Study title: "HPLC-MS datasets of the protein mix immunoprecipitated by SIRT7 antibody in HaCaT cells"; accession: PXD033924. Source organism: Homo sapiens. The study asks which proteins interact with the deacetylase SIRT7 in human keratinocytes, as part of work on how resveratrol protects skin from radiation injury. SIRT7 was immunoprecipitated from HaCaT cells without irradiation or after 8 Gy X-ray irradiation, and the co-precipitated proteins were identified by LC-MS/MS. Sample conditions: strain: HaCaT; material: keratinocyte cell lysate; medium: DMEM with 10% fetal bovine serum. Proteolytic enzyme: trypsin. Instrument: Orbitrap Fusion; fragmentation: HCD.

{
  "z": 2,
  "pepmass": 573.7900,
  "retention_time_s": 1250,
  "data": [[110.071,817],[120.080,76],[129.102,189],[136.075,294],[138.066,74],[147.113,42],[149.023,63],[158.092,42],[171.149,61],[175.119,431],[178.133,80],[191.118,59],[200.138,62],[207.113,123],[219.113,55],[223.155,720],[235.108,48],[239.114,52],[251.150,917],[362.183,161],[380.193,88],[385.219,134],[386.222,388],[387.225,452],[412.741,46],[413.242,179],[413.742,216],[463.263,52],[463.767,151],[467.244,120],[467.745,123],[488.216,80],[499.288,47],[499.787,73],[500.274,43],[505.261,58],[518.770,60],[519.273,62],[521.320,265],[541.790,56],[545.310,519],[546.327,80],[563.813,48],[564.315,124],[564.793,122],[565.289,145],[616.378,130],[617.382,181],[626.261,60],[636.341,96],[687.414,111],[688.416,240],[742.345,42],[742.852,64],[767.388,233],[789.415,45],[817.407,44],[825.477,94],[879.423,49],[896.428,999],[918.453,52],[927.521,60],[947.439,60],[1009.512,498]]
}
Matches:
#1 HLEMDAFKR - near certain
Precursor error: +0.2 ppm
Explained intensity: 50%
Protein match: Protein FAM83H (FAM83H, Q6ZRV2)
Protein positions: 401-409
Species: Homo sapiens
Order not fixed by the main ion series: A6-K8
Annotated peaks: Imm-H 110.071; Imm-F 120.080; y1-17 158.092; y1 175.119; int AF-28 191.118; int AF 219.113; a2 223.155; b2 251.150; b3-18 362.183; b3 380.193; y8^2+ 505.261; y4 521.320; b5 626.261; y5 636.341; y6 767.388; y7 896.428; y8 1009.512